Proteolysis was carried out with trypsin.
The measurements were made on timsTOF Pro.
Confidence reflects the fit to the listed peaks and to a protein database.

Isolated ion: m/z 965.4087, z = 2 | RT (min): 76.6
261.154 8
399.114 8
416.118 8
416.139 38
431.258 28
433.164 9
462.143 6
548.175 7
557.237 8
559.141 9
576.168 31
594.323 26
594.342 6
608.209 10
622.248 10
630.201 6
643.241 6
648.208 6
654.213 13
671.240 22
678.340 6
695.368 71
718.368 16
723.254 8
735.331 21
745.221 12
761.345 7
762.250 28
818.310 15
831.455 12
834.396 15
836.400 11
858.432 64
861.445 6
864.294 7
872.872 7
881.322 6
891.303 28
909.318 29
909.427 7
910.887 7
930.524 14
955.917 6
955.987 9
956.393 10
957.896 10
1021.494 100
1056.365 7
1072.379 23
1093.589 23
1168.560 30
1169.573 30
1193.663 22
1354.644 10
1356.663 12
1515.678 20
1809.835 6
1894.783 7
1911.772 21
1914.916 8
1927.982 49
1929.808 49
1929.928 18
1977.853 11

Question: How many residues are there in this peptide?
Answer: Number of residues: 15.

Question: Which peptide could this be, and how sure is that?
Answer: DANDC[Carbamidomethyl]WFYYTYAVNK
Confidence: almost certain

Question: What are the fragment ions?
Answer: 261.154 -> y2 | 431.258 -> y4 | 594.323 -> y5 | 695.368 -> y6 | 858.432 -> y7 | 1021.494 -> y8 | 1168.560 -> y9 | 1354.644 -> y10 | 416.139 -> b4 | 576.168 -> b5 | 762.250 -> b6 | 909.318 -> b7 | 1072.379 -> b8 | 678.340 -> y6-17 | 399.114 -> b4-17 | 559.141 -> b5-17 | 745.221 -> b6-17 | 891.303 -> b7-18 | 548.175 -> a5 | 881.322 -> a7 | 956.393 -> precursor-18^2 | 1929.808 -> precursor | 462.143 -> int. DC[Carbamidomethyl]W | 1169.573 -> y9 13C
Looks chimeric with: SGGEYQLVYVLNQDTIK [z=2] - 622.248 -> b6 | 718.368 -> y6 | 735.331 -> b7 | 831.455 -> y7 | 834.396 -> b8 | 930.524 -> y8 | 1093.589 -> y9